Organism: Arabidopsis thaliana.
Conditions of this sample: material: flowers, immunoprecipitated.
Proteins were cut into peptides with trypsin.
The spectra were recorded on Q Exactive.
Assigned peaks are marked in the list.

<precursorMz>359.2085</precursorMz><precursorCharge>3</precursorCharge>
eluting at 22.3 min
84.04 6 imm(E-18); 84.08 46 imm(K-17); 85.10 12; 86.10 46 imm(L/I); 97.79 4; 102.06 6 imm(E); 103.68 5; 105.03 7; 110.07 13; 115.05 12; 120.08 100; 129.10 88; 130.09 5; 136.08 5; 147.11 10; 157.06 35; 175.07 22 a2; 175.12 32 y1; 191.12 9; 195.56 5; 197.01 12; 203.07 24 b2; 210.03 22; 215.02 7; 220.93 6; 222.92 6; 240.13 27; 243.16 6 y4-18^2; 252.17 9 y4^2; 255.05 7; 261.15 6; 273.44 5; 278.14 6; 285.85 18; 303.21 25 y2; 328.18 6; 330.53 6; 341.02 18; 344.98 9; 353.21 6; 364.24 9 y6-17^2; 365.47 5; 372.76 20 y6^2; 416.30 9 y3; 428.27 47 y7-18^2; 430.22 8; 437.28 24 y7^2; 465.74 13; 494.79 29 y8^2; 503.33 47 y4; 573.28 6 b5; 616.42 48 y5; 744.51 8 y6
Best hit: SDEKLSIKR
Probability correct: 0.99
Runners-up: -
Mods: none | Elemental formula: C45H82N14O16 | Calculated monoisotopic mass: 1074.6033 Da | Error: +0.3 ppm | Explained intensity: 48% | Bond coverage: 8 of 8 | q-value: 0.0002 | Observed mass: 1074.604 Da